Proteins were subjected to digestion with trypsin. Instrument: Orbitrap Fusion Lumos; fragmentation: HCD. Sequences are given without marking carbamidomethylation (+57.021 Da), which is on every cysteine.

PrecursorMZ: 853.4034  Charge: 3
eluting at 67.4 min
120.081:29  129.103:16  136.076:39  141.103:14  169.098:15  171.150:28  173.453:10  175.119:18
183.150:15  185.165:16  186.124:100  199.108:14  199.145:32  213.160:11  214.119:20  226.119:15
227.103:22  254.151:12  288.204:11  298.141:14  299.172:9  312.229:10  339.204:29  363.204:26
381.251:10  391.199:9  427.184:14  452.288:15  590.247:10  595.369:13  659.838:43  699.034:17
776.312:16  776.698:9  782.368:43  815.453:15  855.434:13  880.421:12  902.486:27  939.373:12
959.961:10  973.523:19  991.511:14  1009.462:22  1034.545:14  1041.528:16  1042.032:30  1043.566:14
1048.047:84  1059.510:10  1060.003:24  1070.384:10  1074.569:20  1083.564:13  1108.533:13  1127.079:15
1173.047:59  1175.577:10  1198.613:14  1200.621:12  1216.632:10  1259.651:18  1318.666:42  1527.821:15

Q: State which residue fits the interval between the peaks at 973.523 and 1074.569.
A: The spacing of 101.046 matches threonine (T), whose residue mass is 101.048.

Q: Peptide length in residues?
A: 23 residues.

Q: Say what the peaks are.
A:
mz,ion
120.081,immonium F
136.076,immonium Y
175.119,y1
186.124,a2
214.119,b2
288.204,y2
298.141,internal-PEA
427.184,internal-PEAE
590.247,internal-PEAEY
595.369,y5
782.368,y21^3
815.453,y7
902.486,y8
959.961,y17^2
973.523,y9
1060.003,y19^2
1074.569,y10
1173.047,y21^2
1259.651,y12

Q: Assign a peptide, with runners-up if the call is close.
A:
1. NVPEAEYADYFGQTASGYGHILR - very strong, 99%